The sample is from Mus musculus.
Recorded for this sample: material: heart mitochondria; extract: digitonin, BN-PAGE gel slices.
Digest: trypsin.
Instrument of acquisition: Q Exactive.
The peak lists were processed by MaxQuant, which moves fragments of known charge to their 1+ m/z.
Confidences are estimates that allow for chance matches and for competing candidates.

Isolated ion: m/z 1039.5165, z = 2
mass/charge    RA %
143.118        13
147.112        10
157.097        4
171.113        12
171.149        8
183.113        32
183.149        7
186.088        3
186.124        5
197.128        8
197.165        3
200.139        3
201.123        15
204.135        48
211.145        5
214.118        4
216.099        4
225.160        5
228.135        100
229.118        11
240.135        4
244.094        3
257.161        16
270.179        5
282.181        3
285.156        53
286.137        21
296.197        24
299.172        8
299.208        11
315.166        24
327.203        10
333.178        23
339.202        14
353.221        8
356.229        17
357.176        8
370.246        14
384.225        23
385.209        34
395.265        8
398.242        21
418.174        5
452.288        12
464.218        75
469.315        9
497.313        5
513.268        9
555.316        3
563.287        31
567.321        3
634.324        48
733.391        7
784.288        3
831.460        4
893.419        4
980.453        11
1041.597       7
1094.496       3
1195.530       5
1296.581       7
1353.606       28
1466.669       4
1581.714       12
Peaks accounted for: 147.112 = y1; 204.135 = y2; 333.178 = y3; 464.218 = y4; 563.287 = y5; 634.324 = y6; 733.391 = y7; 893.419 = y8; 980.453 = y9; 1094.496 = y10; 1195.530 = y11; 1296.581 = y12; 1353.606 = y13; 1581.714 = y15; 228.135 = b3; 327.203 = b4; 384.225 = b5; 497.313 = b6; 186.124 = y2-H2O; 315.166 = y3-H2O; 200.139 = a3; 299.208 = a4; 356.229 = a5; 469.315 = a6; 143.118 = internal-AV-CO; 157.097 = internal-VG; 171.113 = internal-AV; 201.123 = internal-ID-CO; 216.099 = internal-TN; 229.118 = internal-ID; 270.179 = internal-AVV; 286.137 = internal-GID; 385.209 = internal-VGID; 418.174 = internal-SC[Carbamidomethyl]VA
Candidates, best first: {"GAVVGIDLGTTNSC[Carbamidomethyl]VAVMEGK": 0.99}
PTMs: carbamidomethylation on C14
Chemical formula: C86H148N24O31S2
Calculated monoisotopic mass: 2077.0184 Da
Intensity explained: 68%
Backbone bonds with an ion: 17 of 20
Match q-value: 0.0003
Measured neutral mass: 2077.018 Da